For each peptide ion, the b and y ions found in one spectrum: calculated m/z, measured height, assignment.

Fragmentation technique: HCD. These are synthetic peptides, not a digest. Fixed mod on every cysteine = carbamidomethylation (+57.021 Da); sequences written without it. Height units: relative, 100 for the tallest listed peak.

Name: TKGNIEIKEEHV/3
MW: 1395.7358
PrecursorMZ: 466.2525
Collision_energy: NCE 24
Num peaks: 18
118.086 3 y1
230.150 8 b2
255.145 2 y2
321.166 2 y5^2+
377.708 23 y6^2+
384.188 3 y3
498.772 3 y8^2+
513.230 7 y4
514.298 4 b5
571.806 2 b10^2+
584.304 100 y10^2+
640.336 17 b11^2+
641.325 11 y5
643.341 10 b6
648.351 5 y11^2+
754.409 6 y6
756.425 4 b7
883.452 2 y7

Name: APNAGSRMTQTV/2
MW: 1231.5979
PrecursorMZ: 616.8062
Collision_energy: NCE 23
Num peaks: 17
169.097 15 b2
219.134 36 y2
283.140 10 b3
347.193 8 y3
354.177 27 b4
498.231 5 b6
507.743 34 b10^2+
532.761 11 y10^2+
558.267 80 b11^2+
581.288 100 y11^2+
785.372 12 b8
822.414 10 y7
879.435 58 y8
886.420 17 b9
950.472 31 y9
1014.479 38 b10
1064.515 43 y10

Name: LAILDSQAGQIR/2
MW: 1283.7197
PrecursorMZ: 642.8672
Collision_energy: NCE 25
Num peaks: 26
175.119 10 y1
185.128 37 b2
288.203 9 y2
298.213 58 b3
380.209 1 y7^2+
411.297 12 b4
416.262 5 y3
437.723 1 y8^2+
473.283 26 y4
494.265 9 y9^2+
526.324 10 b5
544.320 30 y5
550.807 32 y10^2+
586.325 4 y11^2+
613.356 2 b6
672.379 17 y6
741.414 5 b7
759.411 41 y7
812.451 5 b8
869.473 1 b9
874.438 100 y8
987.522 75 y9
997.531 3 b10
1100.606 16 y10
1110.615 2 b11
1171.643 3 y11

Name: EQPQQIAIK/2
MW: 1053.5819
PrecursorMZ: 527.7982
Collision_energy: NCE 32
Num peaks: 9
147.113 31 y1
258.108 22 b2
260.197 12 y2
331.234 10 y3
399.248 92 y7^2+
444.318 8 y4
572.377 11 y5
700.435 8 y6
797.488 100 y7

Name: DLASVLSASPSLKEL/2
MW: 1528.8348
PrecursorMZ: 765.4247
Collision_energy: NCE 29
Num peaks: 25
132.102 5 y1
229.118 75 b2
261.145 5 y2
300.155 53 b3
387.187 37 b4
389.239 45 y3
486.256 31 b5
502.324 9 y4
522.800 2 y10^2+
572.335 3 y11^2+
589.356 4 y5
599.340 21 b6
651.369 2 y13^2+
686.408 83 y6
699.877 2 b14^2+
757.409 4 b8
773.440 51 y7
844.477 39 y8
931.509 93 y9
1028.526 1 b11
1044.594 100 y10
1143.662 20 y11
1230.694 28 y12
1301.731 11 y13
1398.747 2 b14

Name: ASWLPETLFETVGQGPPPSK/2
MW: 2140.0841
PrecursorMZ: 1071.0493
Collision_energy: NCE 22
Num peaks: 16
345.156 28 b3
458.240 38 b4
525.303 7 y5
582.325 29 y6
710.383 8 y7
767.405 31 y8
842.433 100 y16^2+
898.467 9 b8
898.975 9 y17^2+
967.521 10 y10
1096.563 9 y11
1174.578 8 b10
1243.632 21 y12
1356.716 12 y13
1374.694 7 b12
1683.859 72 y16

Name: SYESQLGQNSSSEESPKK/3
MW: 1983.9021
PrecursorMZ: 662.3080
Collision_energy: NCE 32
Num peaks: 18
147.113 32 y1
251.103 100 b2
372.261 43 y3
380.145 31 b3
459.293 34 y4
546.762 10 y10^2+
588.335 15 y5
639.302 67 y12^2+
695.844 56 y13^2+
717.378 13 y6
803.389 73 y15^2+
804.410 55 y7
867.911 96 y16^2+
891.442 42 y8
978.474 39 y9
1092.517 39 y10
1277.597 45 y12
1390.681 16 y13

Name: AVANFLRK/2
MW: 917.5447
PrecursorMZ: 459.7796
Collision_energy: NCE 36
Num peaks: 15
147.113 3 y1
171.113 44 b2
242.150 5 b3
282.187 2 y4^2+
303.214 6 y2
339.208 5 y5^2+
356.193 1 b4
374.727 9 y6^2+
416.298 13 y3
424.261 3 y7^2+
563.366 24 y4
677.409 34 y5
748.446 100 y6
772.446 1 b7
847.515 3 y7

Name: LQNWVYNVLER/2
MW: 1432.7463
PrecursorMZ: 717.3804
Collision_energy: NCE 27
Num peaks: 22
175.119 7 y1
242.150 55 b2
304.162 7 y2
356.193 26 b3
417.246 11 y3
446.748 1 y7^2+
516.314 6 y4
539.788 2 y8^2+
542.272 12 b4
596.809 2 y9^2+
630.357 20 y5
641.341 5 b5
660.838 5 y10^2+
793.420 83 y6
804.404 1 b6
892.489 70 y7
918.447 1 b7
1017.515 1 b8
1078.568 36 y8
1130.599 1 b9
1192.611 100 y9
1320.670 1 y10